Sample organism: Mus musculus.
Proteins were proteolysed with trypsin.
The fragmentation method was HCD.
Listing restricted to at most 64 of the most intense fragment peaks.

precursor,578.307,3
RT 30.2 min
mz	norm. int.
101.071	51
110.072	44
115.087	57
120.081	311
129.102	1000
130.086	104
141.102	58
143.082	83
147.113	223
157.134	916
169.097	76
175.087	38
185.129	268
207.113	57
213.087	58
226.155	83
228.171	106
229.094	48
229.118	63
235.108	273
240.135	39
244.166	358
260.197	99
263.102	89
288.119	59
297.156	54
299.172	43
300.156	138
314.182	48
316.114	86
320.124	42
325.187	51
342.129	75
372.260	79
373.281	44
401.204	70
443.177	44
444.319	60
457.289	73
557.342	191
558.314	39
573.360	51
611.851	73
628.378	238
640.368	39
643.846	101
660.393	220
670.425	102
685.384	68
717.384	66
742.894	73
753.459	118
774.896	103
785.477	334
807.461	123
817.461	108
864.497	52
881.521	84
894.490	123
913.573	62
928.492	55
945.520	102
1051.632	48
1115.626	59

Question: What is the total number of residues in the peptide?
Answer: Its length is 16 residues.

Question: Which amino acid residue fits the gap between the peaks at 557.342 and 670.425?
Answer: Difference 113.083, in line with leucine or isoleucine (L/I) (residue mass 113.084).

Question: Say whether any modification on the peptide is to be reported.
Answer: Yes, record oxidation on M10.

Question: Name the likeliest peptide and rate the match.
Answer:
1. ALDFGNGLQM[+15.9949]LGQKPK (very strong, 99%)

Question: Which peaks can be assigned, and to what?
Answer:
- y1, 147.113
- y2, 244.166
- y3, 372.260
- y5, 557.342
- y6, 670.425
- y7, 817.461
- y8, 945.520
- y10, 1115.626
- y10++, 558.314
- y12++, 643.846
- y13++, 717.384
- y14++, 774.896
- b2, 185.129
- b3, 300.156
- y1-H2O, 129.102
- y1-NH3, 130.086
- y2-H2O, 226.155
- y7-CH4SO, 753.459
- y8-CH4SO, 881.521
- y8-NH3, 928.492
- y10-CH4SO, 1051.632
- y12-CH4SO++, 611.851
- y13-CH4SO++, 685.384
- y14-CH4SO++, 742.894
- a2, 157.134
- int. GNG, 229.094
- int. LD, 229.118
- int. DF-CO, 235.108
- int. DF, 263.102
- int. GLQ, 299.172
- int. GQK, 314.182
- int. DFG, 320.124
- Imm-Q, 101.071
- Imm-F, 120.081

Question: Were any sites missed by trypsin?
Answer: No.